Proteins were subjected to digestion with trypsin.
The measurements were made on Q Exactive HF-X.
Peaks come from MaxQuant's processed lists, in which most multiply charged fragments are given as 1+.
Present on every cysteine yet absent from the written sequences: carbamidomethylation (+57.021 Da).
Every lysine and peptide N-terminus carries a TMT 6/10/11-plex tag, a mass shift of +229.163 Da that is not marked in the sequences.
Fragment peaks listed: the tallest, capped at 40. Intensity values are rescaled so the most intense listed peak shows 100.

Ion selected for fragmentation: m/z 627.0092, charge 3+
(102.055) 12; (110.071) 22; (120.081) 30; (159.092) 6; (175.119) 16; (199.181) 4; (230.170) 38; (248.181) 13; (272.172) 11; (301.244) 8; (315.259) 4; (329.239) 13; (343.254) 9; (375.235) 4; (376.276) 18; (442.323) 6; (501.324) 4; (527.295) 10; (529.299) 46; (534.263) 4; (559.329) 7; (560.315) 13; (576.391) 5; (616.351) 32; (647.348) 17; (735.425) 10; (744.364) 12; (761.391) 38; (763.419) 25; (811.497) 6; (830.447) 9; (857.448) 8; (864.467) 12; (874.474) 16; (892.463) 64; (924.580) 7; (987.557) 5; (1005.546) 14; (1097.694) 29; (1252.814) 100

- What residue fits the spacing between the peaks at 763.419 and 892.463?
  Taking the difference yields 129.044, in agreement with glutamate (E), residue mass 129.043.

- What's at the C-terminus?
  Arginine [R].

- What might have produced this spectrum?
  ISEGFELLNSGQSIR (prob. 99%)

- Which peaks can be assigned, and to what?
  892.463 = b6, 761.391 = y7, 230.170 = whole tag, 616.351 = b4, 120.081 = Imm-F, 763.419 = b5, 647.348 = y6, 175.119 = y1, 874.474 = y8, 1005.546 = b7, 560.315 = y5, 102.055 = Imm-E, 744.364 = y7-NH3, 864.467 = a6, 735.425 = a5, 343.254 = b1, 857.448 = y8-NH3, 559.329 = b3, 987.557 = y9, 315.259 = a1, 375.235 = y3

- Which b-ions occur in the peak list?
  b1, b3, b4, b5, b6 and b7.

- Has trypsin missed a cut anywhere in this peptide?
  There are none.

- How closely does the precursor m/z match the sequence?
  The calculated m/z is 627.0089, so the error is +0.4 ppm.

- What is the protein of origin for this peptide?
  All-trans-retinol dehydrogenase [NAD(+)] ADH7 (ADH7, P40394), residues 367 to 381.